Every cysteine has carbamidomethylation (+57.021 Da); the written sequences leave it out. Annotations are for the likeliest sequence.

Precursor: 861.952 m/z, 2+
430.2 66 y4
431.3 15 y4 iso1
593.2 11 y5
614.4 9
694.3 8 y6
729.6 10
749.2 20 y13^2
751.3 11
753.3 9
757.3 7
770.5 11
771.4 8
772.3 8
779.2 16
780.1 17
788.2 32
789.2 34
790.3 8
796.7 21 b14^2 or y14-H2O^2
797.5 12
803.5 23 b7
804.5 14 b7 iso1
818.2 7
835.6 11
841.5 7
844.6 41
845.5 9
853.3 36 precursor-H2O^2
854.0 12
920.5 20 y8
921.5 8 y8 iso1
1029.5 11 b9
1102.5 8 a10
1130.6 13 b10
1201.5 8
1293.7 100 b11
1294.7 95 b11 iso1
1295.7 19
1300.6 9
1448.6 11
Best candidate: IITSPKYPETYPSNL
Confidence: 90%
Competing matches: none
Modified residues: none
Elemental formula: C80H123N17O25
Calculated monoisotopic mass: 1721.8876 Da
Explained intensity: 59%
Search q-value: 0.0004
From protein: Cubilin (CUBN, O60494)
Termini: one end was not made by the enzyme
Residues whose order the peaks leave open: T3-Y7, P8-E9, P12-L15

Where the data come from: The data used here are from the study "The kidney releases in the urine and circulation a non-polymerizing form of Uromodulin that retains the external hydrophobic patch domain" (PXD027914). Sample from Homo sapiens. Sample details: method: Orbitrap Fusion Lumos, chymotrypsin digest, CID. The digesting enzyme was chymotrypsin. Fragmentation was carried out by CID. Fragment tolerance: 0.5 m/z.